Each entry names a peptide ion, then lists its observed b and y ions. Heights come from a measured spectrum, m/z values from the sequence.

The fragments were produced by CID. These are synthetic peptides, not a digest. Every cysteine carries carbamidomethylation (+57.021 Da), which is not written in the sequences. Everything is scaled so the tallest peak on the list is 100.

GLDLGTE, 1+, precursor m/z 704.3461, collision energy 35
1. pico 249.108 intens. 2 y2
2. pico 286.140 intens. 16 b3
3. pico 306.130 intens. 3 y3
4. pico 399.224 intens. 25 b4
5. pico 419.214 intens. 17 y4
6. pico 456.245 intens. 40 b5
7. pico 534.241 intens. 19 y5
8. pico 557.293 intens. 100 b6
9. pico 647.325 intens. 1 y6

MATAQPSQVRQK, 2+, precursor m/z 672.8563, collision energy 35
1. pico 304.133 intens. 5 b3
2. pico 375.170 intens. 4 b4
3. pico 421.746 intens. 3 y7^2
4. pico 431.272 intens. 6 y3
5. pico 485.775 intens. 5 y8^2
6. pico 503.228 intens. 8 b5
7. pico 521.294 intens. 6 y9^2
8. pico 530.341 intens. 5 y4
9. pico 571.817 intens. 17 y10^2
10. pico 599.803 intens. 1 b11^2
11. pico 600.281 intens. 1 b6
12. pico 607.336 intens. 2 y11^2
13. pico 658.399 intens. 2 y5
14. pico 745.432 intens. 3 y6
15. pico 815.372 intens. 1 b8
16. pico 842.484 intens. 100 y7
17. pico 914.440 intens. 2 b9
18. pico 970.543 intens. 12 y8
19. pico 1041.580 intens. 3 y9
20. pico 1070.541 intens. 3 b10
21. pico 1142.628 intens. 1 y10
22. pico 1198.600 intens. 2 b11

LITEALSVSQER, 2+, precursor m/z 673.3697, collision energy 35
1. pico 227.175 intens. 3 b2
2. pico 304.162 intens. 12 y2
3. pico 328.223 intens. 3 b3
4. pico 432.220 intens. 33 y3
5. pico 457.266 intens. 3 b4
6. pico 519.252 intens. 100 y4
7. pico 528.303 intens. 19 b5
8. pico 560.286 intens. 20 y10^2
9. pico 616.828 intens. 1 y11^2
10. pico 618.321 intens. 29 y5
11. pico 641.387 intens. 37 b6
12. pico 705.353 intens. 67 y6
13. pico 728.419 intens. 11 b7
14. pico 818.437 intens. 28 y7
15. pico 827.487 intens. 19 b8
16. pico 889.474 intens. 14 y8
17. pico 914.519 intens. 10 b9
18. pico 1018.516 intens. 6 y9
19. pico 1042.578 intens. 5 b10
20. pico 1119.564 intens. 21 y10
21. pico 1171.620 intens. 4 b11

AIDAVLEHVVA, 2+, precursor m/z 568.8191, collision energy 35
1. pico 189.123 intens. 2 y2
2. pico 425.251 intens. 4 y4
3. pico 470.261 intens. 2 b5
4. pico 474.761 intens. 19 b9^2
5. pico 524.295 intens. 100 b10^2
6. pico 554.293 intens. 1 y5
7. pico 667.377 intens. 2 y6
8. pico 849.446 intens. 3 b8
9. pico 948.515 intens. 39 b9
10. pico 952.510 intens. 1 y9
11. pico 1047.583 intens. 1 b10

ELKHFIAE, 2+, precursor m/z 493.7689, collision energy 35
1. pico 148.060 intens. 26 y1
2. pico 219.098 intens. 100 y2
3. pico 243.134 intens. 4 b2
4. pico 308.658 intens. 1 y5^2
5. pico 332.182 intens. 16 y3
6. pico 371.229 intens. 13 b3
7. pico 372.706 intens. 10 y6^2
8. pico 384.724 intens. 10 b6^2
9. pico 420.242 intens. 43 b7^2
10. pico 429.248 intens. 65 y7^2
11. pico 479.250 intens. 15 y4
12. pico 508.288 intens. 1 b4
13. pico 616.309 intens. 16 y5
14. pico 655.356 intens. 18 b5
15. pico 744.404 intens. 28 y6
16. pico 768.440 intens. 76 b6
17. pico 839.477 intens. 16 b7

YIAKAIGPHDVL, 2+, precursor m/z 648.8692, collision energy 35
1. pico 277.155 intens. 12 b2
2. pico 348.192 intens. 7 b3
3. pico 475.277 intens. 5 y9^2
4. pico 476.287 intens. 18 b4
5. pico 483.256 intens. 7 y4
6. pico 510.795 intens. 23 y10^2
7. pico 533.788 intens. 100 b10^2
8. pico 547.324 intens. 12 b5
9. pico 567.338 intens. 7 y11^2
10. pico 580.309 intens. 15 y5
11. pico 583.322 intens. 93 b11^2
12. pico 637.330 intens. 30 y6
13. pico 660.408 intens. 30 b6
14. pico 717.429 intens. 12 b7
15. pico 750.414 intens. 12 y7
16. pico 821.452 intens. 18 y8
17. pico 949.547 intens. 8 y9
18. pico 951.541 intens. 5 b9
19. pico 1020.584 intens. 28 y10
20. pico 1066.568 intens. 3 b10
21. pico 1165.636 intens. 2 b11

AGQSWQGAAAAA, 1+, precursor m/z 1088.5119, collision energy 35
1. pico 530.236 intens. 3 b5
2. pico 559.283 intens. 6 y7
3. pico 658.294 intens. 10 b6
4. pico 715.316 intens. 4 b7
5. pico 745.363 intens. 6 y8
6. pico 786.353 intens. 12 b8
7. pico 857.390 intens. 31 b9
8. pico 928.427 intens. 69 b10
9. pico 960.453 intens. 2 y10
10. pico 999.464 intens. 100 b11
11. pico 1017.475 intens. 1 y11

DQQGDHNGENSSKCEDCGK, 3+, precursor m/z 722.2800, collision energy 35
1. pico 244.093 intens. 8 b2
2. pico 341.133 intens. 3 b6^2
3. pico 364.165 intens. 41 y3
4. pico 448.684 intens. 8 y7^2
5. pico 479.192 intens. 7 y4
6. pico 491.186 intens. 4 b9^2
7. pico 492.200 intens. 10 y8^2
8. pico 535.716 intens. 9 y9^2
9. pico 544.200 intens. 7 b5
10. pico 548.208 intens. 3 b10^2
11. pico 591.724 intens. 2 b11^2
12. pico 592.737 intens. 37 y10^2
13. pico 608.234 intens. 16 y5
14. pico 635.240 intens. 37 b12^2
15. pico 681.259 intens. 12 b6
16. pico 685.769 intens. 47 y12^2
17. pico 699.287 intens. 11 b13^2
18. pico 742.791 intens. 21 y13^2
19. pico 768.265 intens. 31 y6
20. pico 779.303 intens. 13 b14^2
21. pico 795.302 intens. 4 b7
22. pico 811.320 intens. 54 y14^2
23. pico 843.824 intens. 12 b15^2
24. pico 852.323 intens. 4 b8
25. pico 868.834 intens. 8 y15^2
26. pico 896.360 intens. 15 y7
27. pico 897.344 intens. 100 y16^2
28. pico 901.338 intens. 79 b16^2
29. pico 961.374 intens. 15 y17^2
30. pico 981.366 intens. 9 b9
31. pico 1009.864 intens. 11 b18^2
32. pico 1070.424 intens. 11 y9
33. pico 1095.409 intens. 3 b10
34. pico 1182.441 intens. 6 b11
35. pico 1184.467 intens. 7 y10
36. pico 1269.473 intens. 8 b12
37. pico 1370.531 intens. 2 y12
38. pico 1484.574 intens. 1 y13

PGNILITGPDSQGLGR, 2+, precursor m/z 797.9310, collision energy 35
1. pico 269.124 intens. 8 b3
2. pico 345.224 intens. 1 y3
3. pico 382.208 intens. 15 b4
4. pico 402.246 intens. 5 y4
5. pico 415.212 intens. 2 y8^2
6. pico 494.246 intens. 2 y10^2
7. pico 495.293 intens. 16 b5
8. pico 530.305 intens. 2 y5
9. pico 550.788 intens. 2 y11^2
10. pico 607.330 intens. 3 y12^2
11. pico 608.377 intens. 24 b6
12. pico 617.337 intens. 17 y6
13. pico 663.872 intens. 4 y13^2
14. pico 709.424 intens. 19 b7
15. pico 720.894 intens. 2 y14^2
16. pico 732.363 intens. 5 y7
17. pico 749.405 intens. 12 y15^2
18. pico 766.446 intens. 17 b8
19. pico 829.416 intens. 29 y8
20. pico 863.499 intens. 1 b9
21. pico 886.438 intens. 73 y9
22. pico 978.525 intens. 10 b10
23. pico 987.485 intens. 100 y10
24. pico 1065.557 intens. 2 b11
25. pico 1100.569 intens. 52 y11
26. pico 1193.616 intens. 2 b12
27. pico 1213.654 intens. 31 y12
28. pico 1326.738 intens. 3 y13
29. pico 1363.722 intens. 4 b14
30. pico 1420.743 intens. 2 b15

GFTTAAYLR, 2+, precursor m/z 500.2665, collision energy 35
1. pico 175.119 intens. 15 y1
2. pico 205.097 intens. 13 b2
3. pico 288.203 intens. 17 y2
4. pico 306.145 intens. 21 b3
5. pico 398.222 intens. 28 y7^2
6. pico 407.193 intens. 12 b4
7. pico 451.266 intens. 45 y3
8. pico 471.756 intens. 2 y8^2
9. pico 478.230 intens. 56 b5
10. pico 522.303 intens. 100 y4
11. pico 549.267 intens. 30 b6
12. pico 593.341 intens. 42 y5
13. pico 694.388 intens. 44 y6
14. pico 712.330 intens. 13 b7
15. pico 795.436 intens. 50 y7
16. pico 825.414 intens. 19 b8

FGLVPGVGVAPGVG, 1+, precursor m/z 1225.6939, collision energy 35
1. pico 400.219 intens. 2 y5
2. pico 571.324 intens. 2 b6
3. pico 670.392 intens. 7 b7
4. pico 727.414 intens. 6 b8
5. pico 809.452 intens. 100 y10
6. pico 826.482 intens. 27 b9
7. pico 897.519 intens. 78 b10
8. pico 908.520 intens. 6 y11
9. pico 994.572 intens. 2 b11
10. pico 1021.604 intens. 1 y12
11. pico 1051.594 intens. 4 b12
12. pico 1150.662 intens. 40 b13

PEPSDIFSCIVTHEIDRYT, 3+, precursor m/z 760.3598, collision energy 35
1. pico 227.103 intens. 2 b2
2. pico 439.230 intens. 2 y3
3. pico 667.341 intens. 2 y5
4. pico 703.840 intens. 3 y11^2
5. pico 742.348 intens. 8 b13^2
6. pico 747.356 intens. 2 y12^2
7. pico 796.384 intens. 2 y6
8. pico 820.891 intens. 4 y13^2
9. pico 877.433 intens. 2 y14^2
10. pico 920.925 intens. 2 b16^2
11. pico 933.442 intens. 2 y7
12. pico 934.946 intens. 2 y15^2
13. pico 978.462 intens. 3 y16^2
14. pico 1026.988 intens. 100 y17^2
15. pico 1091.510 intens. 2 y18^2